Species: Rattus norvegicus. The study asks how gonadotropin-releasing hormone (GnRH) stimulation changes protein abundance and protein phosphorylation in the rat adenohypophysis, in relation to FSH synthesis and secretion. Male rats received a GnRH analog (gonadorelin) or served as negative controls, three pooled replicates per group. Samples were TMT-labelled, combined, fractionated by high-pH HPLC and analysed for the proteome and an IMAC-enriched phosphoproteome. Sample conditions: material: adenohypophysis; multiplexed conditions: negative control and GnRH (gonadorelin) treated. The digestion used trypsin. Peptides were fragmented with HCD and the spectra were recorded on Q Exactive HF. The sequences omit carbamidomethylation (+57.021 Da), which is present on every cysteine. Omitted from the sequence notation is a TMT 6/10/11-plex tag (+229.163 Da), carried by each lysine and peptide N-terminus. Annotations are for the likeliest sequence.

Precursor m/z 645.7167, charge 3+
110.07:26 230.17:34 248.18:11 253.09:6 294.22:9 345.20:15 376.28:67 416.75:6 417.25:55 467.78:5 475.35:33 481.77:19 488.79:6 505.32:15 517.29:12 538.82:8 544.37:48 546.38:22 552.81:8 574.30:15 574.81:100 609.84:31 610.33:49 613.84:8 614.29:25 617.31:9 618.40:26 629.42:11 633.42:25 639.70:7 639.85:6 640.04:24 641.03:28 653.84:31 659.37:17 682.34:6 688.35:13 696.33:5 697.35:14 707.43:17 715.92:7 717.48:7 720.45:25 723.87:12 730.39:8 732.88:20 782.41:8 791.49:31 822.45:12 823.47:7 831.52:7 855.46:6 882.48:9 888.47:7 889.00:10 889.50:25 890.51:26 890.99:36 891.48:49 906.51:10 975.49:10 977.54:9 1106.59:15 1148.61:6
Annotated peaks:
376.28 → y1+ +K
505.32 → y2+ +E
618.40 → y3+ +L
717.48 → y4+ +V
831.52 → y5+ +N
294.22 → b1++ +K
488.79 → b4++ +QTC
552.81 → b5++ +Q
609.84 → b6++ +N
659.37 → b7++ +V
715.92 → b8++ +L
640.04 → precursor-NH3+++
230.17 → intact tag
Interpretation: KQTCQNVLEK
How sure: 0.99
Molecular formula: C75[13C]12H150N19[15N]3O24S
Cleavages seen: 7 of 9
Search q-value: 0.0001
Source protein: Unconventional myosin-Va (Myo5a, Q9QYF3)
Position in protein: 724-733
Neutral mass: 1934.128 Da